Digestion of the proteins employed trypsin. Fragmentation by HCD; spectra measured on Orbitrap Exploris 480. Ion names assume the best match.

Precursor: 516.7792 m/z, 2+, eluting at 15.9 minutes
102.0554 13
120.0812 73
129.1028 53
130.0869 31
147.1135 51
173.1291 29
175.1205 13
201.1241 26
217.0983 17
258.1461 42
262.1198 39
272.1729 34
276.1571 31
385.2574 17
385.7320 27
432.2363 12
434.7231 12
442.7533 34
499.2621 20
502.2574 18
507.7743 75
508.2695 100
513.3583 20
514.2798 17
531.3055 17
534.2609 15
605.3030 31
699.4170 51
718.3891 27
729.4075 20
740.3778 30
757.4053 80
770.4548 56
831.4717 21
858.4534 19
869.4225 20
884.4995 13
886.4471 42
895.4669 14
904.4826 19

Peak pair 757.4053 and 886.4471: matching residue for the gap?
Taking the difference yields 129.0418, in agreement with glutamate (E), residue mass 129.0426.

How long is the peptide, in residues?
The peptide is 8 residues long.

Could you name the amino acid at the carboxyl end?
Lysine (K)

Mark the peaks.
147.11 is y1 +K, 276.16 is y2 +E, 502.26 is y4 +PE, 904.48 is y7 +FRV, 432.24 is b3 +QFR, 531.31 is b4 +V, 757.41 is b6 +PE, 886.45 is b7 +E, 129.10 is y1-H2O, 130.09 is y1-NH3, 258.15 is y2-H2O, 514.28 is b4-NH3, 740.38 is b6-NH3, 869.42 is b7-NH3, 434.72 is b7-H2O²⁺, 729.41 is a6, 858.45 is a7, 507.77 is precursor-H2O²⁺, 508.27 is precursor-NH3²⁺, 102.06 is E immonium, 120.08 is F immonium

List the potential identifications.
QFRVPEEK
Chance of being right: 99%

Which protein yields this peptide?
NADPH-dependent glutamate synthase beta chain (SAMN02745219_00786, A0A1M6CWT1, Desulfofundulus thermosubterraneus), residues 566 to 573.

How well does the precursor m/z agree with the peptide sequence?
By calculation the m/z is 516.7773, which means an error of +3.7 ppm.

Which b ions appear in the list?
b3, b4, b6 and b7.